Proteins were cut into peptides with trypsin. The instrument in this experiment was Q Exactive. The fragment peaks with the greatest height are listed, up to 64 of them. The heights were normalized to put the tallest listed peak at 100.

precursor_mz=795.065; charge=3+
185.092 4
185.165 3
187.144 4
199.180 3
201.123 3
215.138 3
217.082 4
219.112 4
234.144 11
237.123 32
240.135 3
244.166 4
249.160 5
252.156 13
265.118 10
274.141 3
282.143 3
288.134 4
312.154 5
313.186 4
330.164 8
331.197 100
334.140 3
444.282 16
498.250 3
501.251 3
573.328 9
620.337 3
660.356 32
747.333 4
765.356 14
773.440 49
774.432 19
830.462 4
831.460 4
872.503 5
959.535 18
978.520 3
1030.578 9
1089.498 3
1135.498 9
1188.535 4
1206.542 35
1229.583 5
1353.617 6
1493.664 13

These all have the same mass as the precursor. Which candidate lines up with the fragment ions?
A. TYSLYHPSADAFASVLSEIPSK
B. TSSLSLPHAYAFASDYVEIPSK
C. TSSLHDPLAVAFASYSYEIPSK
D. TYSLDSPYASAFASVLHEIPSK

Candidate A, TYSLYHPSADAFASVLSEIPSK.

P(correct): 99%
Annotation:
ion	m/z
y3	331.197
y7	773.440
b11	1206.542
y6	660.356
a2	237.123
y9	959.535
y4	444.282
b6	765.356
b14-18	1493.664
y2	234.144
b2	265.118
y10	1030.578
b10	1135.498
y5	573.328
int. LSE	330.164
b12	1353.617
int. LSE-18	312.154
y8	872.503
y3-18	313.186
int. AF	219.112
int. SE	217.082
b11-18	1188.535
int. PS	185.092
int. SL	201.123
b3-18	334.140